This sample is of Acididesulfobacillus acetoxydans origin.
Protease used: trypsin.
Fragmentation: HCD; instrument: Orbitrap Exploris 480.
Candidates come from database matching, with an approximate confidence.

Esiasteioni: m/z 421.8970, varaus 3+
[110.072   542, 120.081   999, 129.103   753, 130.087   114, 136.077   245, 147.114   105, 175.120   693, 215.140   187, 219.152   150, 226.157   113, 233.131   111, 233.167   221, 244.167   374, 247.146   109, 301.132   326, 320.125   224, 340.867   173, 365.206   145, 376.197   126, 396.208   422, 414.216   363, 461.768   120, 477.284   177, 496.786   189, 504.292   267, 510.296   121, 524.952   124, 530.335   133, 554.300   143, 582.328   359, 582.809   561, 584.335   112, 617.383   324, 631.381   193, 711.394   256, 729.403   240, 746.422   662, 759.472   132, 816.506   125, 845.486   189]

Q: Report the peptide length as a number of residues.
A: Residues: 11.

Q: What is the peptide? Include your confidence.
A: VGDFVEIKNSR
Est. probability: 99%

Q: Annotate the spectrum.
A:
120.081	imm F
129.103	a(2)
175.120	y(1)
219.152	int. FV-CO
247.146	int. FV
320.125	int. GDF
365.206	y(6)-NH3(2+)
376.197	y(3)
496.786	y(8)(2+)
504.292	y(4)
554.300	y(9)(2+)
582.809	y(10)(2+)
617.383	y(5)
729.403	y(6)-NH3
746.422	y(6)
845.486	y(7)
Further peaks fit a co-eluting peptide: HYLVGTAGHVDHGKTELIR (5+, m/z 421.43): b(2) 301.132, b(3) 414.216, y(4) 530.335, y(5) 631.381, y(7) 816.506